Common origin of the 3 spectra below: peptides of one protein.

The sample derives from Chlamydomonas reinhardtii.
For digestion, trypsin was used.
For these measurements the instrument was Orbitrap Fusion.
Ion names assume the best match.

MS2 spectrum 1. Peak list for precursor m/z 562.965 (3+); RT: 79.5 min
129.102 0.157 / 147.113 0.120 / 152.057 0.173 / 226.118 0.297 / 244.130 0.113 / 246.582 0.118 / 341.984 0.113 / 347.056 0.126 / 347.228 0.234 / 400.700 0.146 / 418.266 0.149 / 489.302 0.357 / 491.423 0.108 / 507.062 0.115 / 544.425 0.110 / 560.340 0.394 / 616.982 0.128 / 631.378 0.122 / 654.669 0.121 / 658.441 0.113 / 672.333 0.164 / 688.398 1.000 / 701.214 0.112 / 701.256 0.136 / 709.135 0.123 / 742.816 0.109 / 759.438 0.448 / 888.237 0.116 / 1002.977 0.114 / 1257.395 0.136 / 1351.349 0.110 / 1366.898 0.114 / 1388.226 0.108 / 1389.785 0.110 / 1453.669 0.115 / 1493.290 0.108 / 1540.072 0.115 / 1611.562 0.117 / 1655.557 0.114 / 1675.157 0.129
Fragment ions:
147.11: y1
347.23: y3
418.27: y4
489.30: y5
560.34: y6
631.38: y7
688.40: y8
759.44: y9
244.13: b2
672.33: b5
400.70: b6++
129.10: y1-H2O
226.12: b2-H2O
First choice: DKWLEQQAGAAAASLK
Assignment confidence: 0.99
Close rivals: nothing close

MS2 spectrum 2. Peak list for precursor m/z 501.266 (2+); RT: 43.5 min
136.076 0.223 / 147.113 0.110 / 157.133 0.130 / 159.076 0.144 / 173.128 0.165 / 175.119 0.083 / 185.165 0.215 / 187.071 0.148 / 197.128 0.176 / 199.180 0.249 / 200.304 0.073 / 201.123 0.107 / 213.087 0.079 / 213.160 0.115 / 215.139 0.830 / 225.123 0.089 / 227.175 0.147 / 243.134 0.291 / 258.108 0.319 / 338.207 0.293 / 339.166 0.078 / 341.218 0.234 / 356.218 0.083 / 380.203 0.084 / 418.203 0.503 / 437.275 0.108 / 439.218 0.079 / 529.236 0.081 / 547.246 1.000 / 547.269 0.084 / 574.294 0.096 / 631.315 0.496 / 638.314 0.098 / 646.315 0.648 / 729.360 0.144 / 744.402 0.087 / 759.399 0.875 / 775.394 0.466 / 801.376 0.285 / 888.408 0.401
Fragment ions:
175.12: y1
418.20: y4
547.25: y5
646.32: y6
759.40: y7
380.20: y7++
243.13: b2
356.22: b3
529.24: y5-H2O
225.12: b2-H2O
338.21: b3-H2O
437.28: b4-H2O
215.14: a2
159.08: int EG-CO
185.17: int LV-CO
187.07: int EG
199.18: int IL-CO
213.16: int LV
227.18: int IL
First choice: EILVEGGER
Assignment confidence: 0.99
Close rivals: nothing close

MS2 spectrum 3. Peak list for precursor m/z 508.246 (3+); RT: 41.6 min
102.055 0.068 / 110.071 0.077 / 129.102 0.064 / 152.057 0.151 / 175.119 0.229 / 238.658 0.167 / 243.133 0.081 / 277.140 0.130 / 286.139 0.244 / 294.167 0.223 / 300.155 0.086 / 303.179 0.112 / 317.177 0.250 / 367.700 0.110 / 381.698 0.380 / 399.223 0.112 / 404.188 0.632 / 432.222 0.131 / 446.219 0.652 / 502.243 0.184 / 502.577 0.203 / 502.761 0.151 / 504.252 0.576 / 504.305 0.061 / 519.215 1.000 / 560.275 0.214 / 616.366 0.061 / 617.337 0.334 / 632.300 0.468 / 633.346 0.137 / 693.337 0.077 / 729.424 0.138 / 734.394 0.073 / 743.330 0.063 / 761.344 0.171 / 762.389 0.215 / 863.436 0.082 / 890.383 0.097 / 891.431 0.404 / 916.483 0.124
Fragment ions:
175.12: y1
404.19: y4
519.22: y5
632.30: y6
761.34: y7
890.38: y8
693.34: y12++
294.17: b2
504.31: b4
633.35: b5
317.18: b5++
762.39: b6
381.70: b6++
891.43: b7
446.22: b7++
502.76: b8++
560.28: b9++
743.33: y7-H2O
277.14: b2-NH3
734.39: a6
863.44: a7
502.24: precursor-H2O+++
243.13: int LE
286.14: int LDG
102.06: imm. E
110.07: imm. H
502.58: precursor-H2O+++ M+1
First choice: HRPLEEELDGGDR
Assignment confidence: 0.99
Close rivals: nothing close

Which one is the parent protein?
Uncharacterized protein (CHLRE_09g396438v5, A0A2K3DEL6).